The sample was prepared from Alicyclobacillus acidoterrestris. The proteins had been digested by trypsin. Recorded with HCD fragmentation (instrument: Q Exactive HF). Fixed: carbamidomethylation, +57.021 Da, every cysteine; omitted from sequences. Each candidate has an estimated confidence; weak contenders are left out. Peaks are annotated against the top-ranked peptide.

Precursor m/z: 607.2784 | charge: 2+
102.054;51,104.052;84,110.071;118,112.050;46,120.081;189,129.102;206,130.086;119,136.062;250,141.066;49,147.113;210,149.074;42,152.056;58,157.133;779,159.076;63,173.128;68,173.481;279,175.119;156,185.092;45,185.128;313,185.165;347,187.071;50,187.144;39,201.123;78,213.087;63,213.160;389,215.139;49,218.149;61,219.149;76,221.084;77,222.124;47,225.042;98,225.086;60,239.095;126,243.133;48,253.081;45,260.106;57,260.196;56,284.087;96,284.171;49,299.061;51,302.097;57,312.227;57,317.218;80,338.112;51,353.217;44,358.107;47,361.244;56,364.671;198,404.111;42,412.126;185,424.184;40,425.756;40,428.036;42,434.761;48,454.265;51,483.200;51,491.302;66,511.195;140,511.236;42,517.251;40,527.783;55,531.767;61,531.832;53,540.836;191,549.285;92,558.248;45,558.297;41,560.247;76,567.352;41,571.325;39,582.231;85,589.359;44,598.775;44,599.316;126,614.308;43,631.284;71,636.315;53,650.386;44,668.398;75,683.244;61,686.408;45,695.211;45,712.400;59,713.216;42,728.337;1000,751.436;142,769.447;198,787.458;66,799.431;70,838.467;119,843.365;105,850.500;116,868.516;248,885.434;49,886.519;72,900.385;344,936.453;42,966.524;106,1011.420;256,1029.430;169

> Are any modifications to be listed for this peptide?
Yes. Present: phosphorylation on Y8.

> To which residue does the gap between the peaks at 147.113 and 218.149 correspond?
Difference 71.036, in line with alanine (A) (residue mass 71.037).

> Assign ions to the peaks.
102.054  imm(E)
129.102  y1-H2O
130.086  y1-NH3
147.113  y1
157.133  a2
185.128  b2
201.123  y2-NH3
218.149  y2
284.087  int EGD-H2O
302.097  int EGD
317.218  y3
364.671  y6++
412.126  int PAY[Phospho]
511.195  int PAY[Phospho]V
560.247  y4
582.231  int PAY[Phospho]VA
631.284  y5
728.337  y6
843.365  y7
900.385  y8
1011.420  y9-H2O
1029.430  y9

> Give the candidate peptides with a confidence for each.
ALEGDPAY[Phospho]VAK
Match confidence: 99%

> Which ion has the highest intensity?
The annotation at m/z 728.337 is y6, which stands for the last 6 residues (PAYVAK), charge 1+.